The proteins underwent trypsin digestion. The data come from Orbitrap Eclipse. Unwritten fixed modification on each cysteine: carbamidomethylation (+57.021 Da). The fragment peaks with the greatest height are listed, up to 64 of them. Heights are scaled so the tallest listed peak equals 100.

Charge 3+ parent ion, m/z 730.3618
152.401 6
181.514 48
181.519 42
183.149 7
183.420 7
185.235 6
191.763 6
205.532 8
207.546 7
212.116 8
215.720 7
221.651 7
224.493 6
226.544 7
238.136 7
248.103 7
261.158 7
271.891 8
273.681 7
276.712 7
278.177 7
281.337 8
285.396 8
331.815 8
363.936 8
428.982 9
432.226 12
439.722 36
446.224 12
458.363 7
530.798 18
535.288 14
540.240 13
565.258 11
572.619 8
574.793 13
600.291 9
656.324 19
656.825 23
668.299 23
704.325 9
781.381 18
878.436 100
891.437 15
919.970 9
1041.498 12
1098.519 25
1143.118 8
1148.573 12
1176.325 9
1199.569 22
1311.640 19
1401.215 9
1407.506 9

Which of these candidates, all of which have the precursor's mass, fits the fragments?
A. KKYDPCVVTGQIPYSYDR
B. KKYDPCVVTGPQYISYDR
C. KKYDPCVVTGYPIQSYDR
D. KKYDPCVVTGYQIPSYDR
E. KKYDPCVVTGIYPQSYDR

C
Matched b and y ions: 10 for A, 10 for B, 16 for C, 14 for D and 11 for E.

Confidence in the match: very high, 99%
Peak labels: y4 at 540.240; y5 at 668.299; y6 at 781.381; y7 at 878.436; y7(2+) at 439.722; y8 at 1041.498; y9 at 1098.519; y10 at 1199.569; y10(2+) at 600.291; b4 at 535.288; b7 at 891.437; b7(2+) at 446.224; b10 at 1148.573; b10(2+) at 574.793; b11 at 1311.640; b11(2+) at 656.324; internal-PIQSYD at 704.325; b11(2+) 13C at 656.825